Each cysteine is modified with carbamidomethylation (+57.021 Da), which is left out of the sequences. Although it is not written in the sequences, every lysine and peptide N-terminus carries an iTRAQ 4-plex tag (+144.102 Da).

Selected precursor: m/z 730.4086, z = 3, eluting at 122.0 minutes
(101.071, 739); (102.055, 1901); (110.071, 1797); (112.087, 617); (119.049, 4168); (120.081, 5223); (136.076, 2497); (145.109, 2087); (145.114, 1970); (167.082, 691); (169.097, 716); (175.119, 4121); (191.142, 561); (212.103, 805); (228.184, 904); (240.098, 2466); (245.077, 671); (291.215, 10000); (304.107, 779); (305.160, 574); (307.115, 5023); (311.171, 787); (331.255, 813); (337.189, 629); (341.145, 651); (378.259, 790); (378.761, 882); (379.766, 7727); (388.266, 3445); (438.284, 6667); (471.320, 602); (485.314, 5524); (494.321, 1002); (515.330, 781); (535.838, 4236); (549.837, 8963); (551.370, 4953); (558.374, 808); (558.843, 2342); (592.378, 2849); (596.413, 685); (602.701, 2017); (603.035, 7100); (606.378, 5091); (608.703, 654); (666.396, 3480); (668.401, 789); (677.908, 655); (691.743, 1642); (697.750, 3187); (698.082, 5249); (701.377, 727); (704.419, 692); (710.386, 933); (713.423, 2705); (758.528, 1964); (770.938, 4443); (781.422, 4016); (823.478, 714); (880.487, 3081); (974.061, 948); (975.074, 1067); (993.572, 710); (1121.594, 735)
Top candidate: KKS(ph)PNELVDDLFK
Estimated probability: 99%
Modified residues: phosphorylation on S3
Elemental formula: C85[13C]12H162N21[15N]4O29P
Calculated mass: 2188.1992 Da
Error: +2.2 ppm
Bond coverage: 7 of 12
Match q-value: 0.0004
Protein: NSFL1 cofactor p47 (Nsfl1c, Q9CZ44)
Residues: 112-124
Species: Mus musculus
Precursor neutral mass: 2188.204 Da
Identified fragments: 291.22 -> y1, 438.28 -> y2, 551.37 -> y3, 666.40 -> y4, 781.42 -> y5, 880.49 -> y6, 993.57 -> y7, 758.53 -> b3-H3PO4, 379.77 -> b3-H3PO4(2+), 485.31 -> b5-H3PO4(2+), 549.84 -> b6-H3PO4(2+), 606.38 -> b7-H3PO4(2+), 713.42 -> b9-H3PO4(2+), 770.94 -> b10-H3PO4(2+), 697.75 -> precursor-H3PO4(3+), 212.10 -> int PN, 341.15 -> int PNE, 102.06 -> Imm-E, 120.08 -> Imm-F, 145.11 -> intact tag, 698.08 -> precursor-H3PO4(3+) isotope

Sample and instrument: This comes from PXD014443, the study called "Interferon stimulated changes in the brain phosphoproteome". Biological source: Mus musculus. Proteins were proteolysed with trypsin. Spectrometer: Q Exactive.